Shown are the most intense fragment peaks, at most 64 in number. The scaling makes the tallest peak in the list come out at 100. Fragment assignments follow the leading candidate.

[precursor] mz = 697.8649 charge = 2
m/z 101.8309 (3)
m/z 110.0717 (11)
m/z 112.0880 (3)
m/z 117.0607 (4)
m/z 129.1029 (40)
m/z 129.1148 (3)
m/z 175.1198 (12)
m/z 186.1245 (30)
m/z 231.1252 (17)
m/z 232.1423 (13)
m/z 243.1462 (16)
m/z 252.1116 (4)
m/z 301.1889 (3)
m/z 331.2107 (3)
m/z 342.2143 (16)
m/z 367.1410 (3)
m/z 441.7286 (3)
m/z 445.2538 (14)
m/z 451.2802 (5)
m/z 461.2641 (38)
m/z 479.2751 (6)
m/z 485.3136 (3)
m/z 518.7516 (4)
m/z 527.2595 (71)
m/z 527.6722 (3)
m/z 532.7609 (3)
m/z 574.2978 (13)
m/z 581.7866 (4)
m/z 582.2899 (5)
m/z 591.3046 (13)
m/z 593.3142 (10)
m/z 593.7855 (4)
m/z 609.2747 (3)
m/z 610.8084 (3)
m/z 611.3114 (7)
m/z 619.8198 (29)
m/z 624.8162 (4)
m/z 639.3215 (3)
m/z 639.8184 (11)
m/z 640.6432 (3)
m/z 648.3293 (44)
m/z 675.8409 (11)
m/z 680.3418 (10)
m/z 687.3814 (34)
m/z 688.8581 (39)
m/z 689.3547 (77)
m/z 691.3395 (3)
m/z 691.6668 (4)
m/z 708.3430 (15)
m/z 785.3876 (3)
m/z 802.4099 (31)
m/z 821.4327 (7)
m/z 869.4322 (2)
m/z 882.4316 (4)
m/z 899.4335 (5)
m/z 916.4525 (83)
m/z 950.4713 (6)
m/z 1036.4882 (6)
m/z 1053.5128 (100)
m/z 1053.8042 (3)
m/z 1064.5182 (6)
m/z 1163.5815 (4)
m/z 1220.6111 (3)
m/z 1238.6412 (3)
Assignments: 175.12: y_1; 232.14: y_2; 331.21: y_3; 445.25: y_4; 574.30: y_5; 687.38: y_6; 802.41: y_7; 916.45: y_8; 1053.51: y_9; 527.26: y_9²⁺; 591.30: y_10²⁺; 1238.64: y_11; 619.82: y_11²⁺; 648.33: y_12²⁺; 342.21: b_4; 479.28: b_5; 593.31: b_6; 708.34: b_7; 821.43: b_8; 950.47: b_9; 1064.52: b_10; 532.76: b_10²⁺; 1163.58: b_11; 582.29: b_11²⁺; 1220.61: b_12; 610.81: b_12²⁺; 785.39: y_7-NH3; 899.43: y_8-NH3; 1036.49: y_9-NH3; 518.75: y_9-NH3²⁺; 611.31: y_11-NH3²⁺; 639.32: y_12-H2O²⁺; 639.82: y_12-NH3²⁺; 461.26: b_5-H2O; 129.10: a_2; 186.12: a_3; 451.28: a_5; 688.86: prec-H2O²⁺; 689.35: prec-NH3²⁺; 243.15: internal GGK; 252.11: internal HN; 367.14: internal HND; 110.07: immonium H; 112.09: immonium R-NH3; 129.11: immonium R
Call: VGGKHNDLENVGR
Certainty: 99%
Modifications: none | Calculated mass: 1393.7062 Da | Error: +6.5 ppm | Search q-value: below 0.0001 | Source protein: Alanine--tRNA ligase (alaS, A0A4P6HHZ8) | Protein positions: 70-82 | Order not fixed by the main ion series: none

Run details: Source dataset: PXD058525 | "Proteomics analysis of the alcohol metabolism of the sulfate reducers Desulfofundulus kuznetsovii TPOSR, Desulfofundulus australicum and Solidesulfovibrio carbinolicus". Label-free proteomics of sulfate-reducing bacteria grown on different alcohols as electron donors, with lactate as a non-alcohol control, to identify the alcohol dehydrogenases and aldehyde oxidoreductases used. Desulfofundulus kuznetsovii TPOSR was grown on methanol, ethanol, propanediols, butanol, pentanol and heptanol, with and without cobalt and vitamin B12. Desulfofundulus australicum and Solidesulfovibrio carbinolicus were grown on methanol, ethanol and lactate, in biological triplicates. The sample: material: cells; genotype: wild type; treatment: electron donor: methanol; dose: 20 mM; medium: sulfate basal medium with cobalt and vitamin B12; time: mid-exponential phase. The protease used was trypsin. For these measurements the instrument was Orbitrap Exploris 480 and fragmentation was done by HCD.